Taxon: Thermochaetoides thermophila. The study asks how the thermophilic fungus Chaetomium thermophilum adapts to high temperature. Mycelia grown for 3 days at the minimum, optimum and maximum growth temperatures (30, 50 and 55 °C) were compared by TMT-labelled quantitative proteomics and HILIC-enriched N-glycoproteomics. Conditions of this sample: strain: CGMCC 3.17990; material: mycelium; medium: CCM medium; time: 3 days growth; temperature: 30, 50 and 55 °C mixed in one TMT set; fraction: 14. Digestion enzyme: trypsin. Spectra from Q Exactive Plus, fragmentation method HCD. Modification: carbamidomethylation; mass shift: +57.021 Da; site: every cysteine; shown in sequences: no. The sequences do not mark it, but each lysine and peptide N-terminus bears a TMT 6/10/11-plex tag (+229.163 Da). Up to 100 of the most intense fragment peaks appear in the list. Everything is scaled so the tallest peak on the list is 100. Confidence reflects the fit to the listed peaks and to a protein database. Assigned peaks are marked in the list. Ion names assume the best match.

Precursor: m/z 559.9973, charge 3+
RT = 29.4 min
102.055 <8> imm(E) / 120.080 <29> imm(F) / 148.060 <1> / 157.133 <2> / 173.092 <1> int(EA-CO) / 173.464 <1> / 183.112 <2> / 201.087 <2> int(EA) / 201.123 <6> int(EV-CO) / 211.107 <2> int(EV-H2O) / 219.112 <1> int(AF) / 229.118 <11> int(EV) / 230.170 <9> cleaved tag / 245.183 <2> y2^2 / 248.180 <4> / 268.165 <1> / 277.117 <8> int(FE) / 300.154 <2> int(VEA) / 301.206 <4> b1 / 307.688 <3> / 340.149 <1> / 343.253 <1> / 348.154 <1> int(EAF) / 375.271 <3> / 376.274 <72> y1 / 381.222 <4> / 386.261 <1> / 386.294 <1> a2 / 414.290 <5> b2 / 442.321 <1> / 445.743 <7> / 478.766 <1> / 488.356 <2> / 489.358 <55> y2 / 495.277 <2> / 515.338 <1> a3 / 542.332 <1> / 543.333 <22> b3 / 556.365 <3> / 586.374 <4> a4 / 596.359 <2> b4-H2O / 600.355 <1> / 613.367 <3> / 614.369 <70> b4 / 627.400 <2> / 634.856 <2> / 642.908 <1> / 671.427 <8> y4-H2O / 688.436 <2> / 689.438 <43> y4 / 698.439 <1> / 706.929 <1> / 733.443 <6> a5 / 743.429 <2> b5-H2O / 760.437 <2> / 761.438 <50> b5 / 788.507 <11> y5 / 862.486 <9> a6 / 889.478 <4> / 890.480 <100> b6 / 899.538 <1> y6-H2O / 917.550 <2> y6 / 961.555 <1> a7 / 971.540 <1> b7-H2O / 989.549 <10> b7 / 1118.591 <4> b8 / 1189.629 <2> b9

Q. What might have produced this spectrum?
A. AIEAFEVEAIK
Confidence: near certain
Other possibilities: n/a

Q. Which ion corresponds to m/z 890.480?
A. At m/z 890.480 the ion is b6, which denotes the first 6 residues (AIEAFE), charge 1+.

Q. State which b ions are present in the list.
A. b1, b2, b3, b4, b5, b6, b7, b8 and b9.

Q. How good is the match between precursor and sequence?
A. Compared with the calculated m/z (559.9991), the error amounts to -3.2 ppm.